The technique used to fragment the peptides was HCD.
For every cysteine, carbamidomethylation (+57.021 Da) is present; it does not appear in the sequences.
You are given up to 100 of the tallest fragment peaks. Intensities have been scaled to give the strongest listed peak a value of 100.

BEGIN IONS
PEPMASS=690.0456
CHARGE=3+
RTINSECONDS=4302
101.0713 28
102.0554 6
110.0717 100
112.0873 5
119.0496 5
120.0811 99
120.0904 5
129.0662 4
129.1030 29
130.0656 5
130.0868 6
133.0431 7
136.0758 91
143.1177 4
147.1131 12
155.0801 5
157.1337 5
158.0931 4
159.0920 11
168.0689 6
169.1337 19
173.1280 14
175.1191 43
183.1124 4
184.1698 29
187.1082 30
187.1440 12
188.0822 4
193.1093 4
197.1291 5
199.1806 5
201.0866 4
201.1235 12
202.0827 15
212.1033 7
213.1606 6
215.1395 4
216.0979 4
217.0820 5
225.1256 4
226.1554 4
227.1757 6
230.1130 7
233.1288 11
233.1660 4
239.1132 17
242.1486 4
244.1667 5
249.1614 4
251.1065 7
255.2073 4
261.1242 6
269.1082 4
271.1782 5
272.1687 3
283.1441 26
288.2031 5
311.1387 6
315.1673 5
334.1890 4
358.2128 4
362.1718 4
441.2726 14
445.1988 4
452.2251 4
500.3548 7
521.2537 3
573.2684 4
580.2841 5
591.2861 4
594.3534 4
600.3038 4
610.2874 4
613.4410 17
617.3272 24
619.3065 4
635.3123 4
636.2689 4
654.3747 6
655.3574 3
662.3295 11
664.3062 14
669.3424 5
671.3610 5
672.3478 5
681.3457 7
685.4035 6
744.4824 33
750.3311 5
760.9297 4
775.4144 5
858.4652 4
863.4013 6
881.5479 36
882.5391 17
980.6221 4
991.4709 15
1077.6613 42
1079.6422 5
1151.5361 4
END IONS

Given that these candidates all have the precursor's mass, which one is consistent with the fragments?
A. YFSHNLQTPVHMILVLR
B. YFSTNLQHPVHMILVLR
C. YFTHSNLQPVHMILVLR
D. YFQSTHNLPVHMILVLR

C, that is, YFTHSNLQPVHMILVLR. b and y ions matched in the spectrum: 11 for A, 11 for B, 14 for C and 11 for D.

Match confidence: 99%
Peak annotations: 101.0713: immonium Q, 110.0717: immonium H, 112.0873: immonium R-17, 120.0811: immonium F, 136.0758: immonium Y, 158.0931: y1-17, 169.1337: PV-28 internal, 175.1191: y1, 197.1291: PV internal, 199.1806: IL-28 internal, 202.0827: SN internal, 213.1606: LV internal, 227.1757: IL internal, 239.1132: TH internal, 242.1486: LQ internal, 269.1082: HM internal, 271.1782: y2-17, 283.1441: a2, 288.2031: y2, 311.1387: b2, 315.1673: SNL internal, 334.1890: PVH internal, 441.2726: y7^2, 452.2251: HSNL internal, 500.3548: y4, 613.4410: y5, 636.2689: b5, 744.4824: y6, 750.3311: b6, 863.4013: b7, 881.5479: y7, 980.6221: y8, 991.4709: b8, 1077.6613: y9